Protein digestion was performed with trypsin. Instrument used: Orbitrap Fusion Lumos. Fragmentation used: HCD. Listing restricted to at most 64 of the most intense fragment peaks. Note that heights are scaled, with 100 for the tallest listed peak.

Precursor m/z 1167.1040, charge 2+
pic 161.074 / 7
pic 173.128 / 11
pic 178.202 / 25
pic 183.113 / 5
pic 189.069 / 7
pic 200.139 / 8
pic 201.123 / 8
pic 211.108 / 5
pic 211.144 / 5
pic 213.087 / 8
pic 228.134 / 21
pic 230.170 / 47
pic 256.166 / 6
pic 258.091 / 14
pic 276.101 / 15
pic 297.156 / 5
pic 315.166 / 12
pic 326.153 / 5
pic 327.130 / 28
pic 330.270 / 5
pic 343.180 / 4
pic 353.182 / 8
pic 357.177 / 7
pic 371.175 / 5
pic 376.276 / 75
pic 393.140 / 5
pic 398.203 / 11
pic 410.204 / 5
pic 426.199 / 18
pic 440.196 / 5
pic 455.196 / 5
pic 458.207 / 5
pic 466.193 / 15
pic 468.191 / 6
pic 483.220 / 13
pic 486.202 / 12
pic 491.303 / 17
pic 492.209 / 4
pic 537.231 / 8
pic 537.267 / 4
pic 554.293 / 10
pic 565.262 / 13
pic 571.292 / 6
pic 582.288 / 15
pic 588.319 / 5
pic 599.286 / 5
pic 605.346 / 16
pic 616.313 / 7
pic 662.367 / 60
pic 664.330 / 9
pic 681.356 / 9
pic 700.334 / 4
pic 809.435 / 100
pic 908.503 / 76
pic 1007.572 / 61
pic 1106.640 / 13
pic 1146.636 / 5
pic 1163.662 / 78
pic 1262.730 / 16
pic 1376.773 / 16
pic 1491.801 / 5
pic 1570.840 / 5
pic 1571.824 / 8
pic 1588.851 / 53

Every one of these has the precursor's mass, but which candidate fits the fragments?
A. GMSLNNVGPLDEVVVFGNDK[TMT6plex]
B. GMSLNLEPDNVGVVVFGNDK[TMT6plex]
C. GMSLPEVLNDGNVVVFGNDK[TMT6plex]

(B)

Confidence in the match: firm, 99%
What each peak is:
376.28	y1
491.30	y2
605.35	y3
662.37	y4
809.44	y5
908.50	y6
1007.57	y7
1106.64	y8
1163.66	y9
1262.73	y10
1376.77	y11
1491.80	y12
1588.85	y13
189.07	b2
276.10	b3
616.31	b6
588.32	y3-NH3
1146.64	y9-NH3
1570.84	y13-H2O
1571.82	y13-NH3
258.09	b3-H2O
371.18	b4-H2O
486.20	b5-NH3
599.29	b6-NH3
161.07	a2
173.13	int SL-CO
183.11	int SL-H2O
200.14	int LN-CO
201.12	int SL
213.09	int PD
228.13	int LN
256.17	int VGV
297.16	int SLN-H2O
315.17	int SLN
327.13	int PDN
357.18	int NLE
426.20	int PDNV
483.22	int PDNVG
582.29	int PDNVGV
230.17	whole tag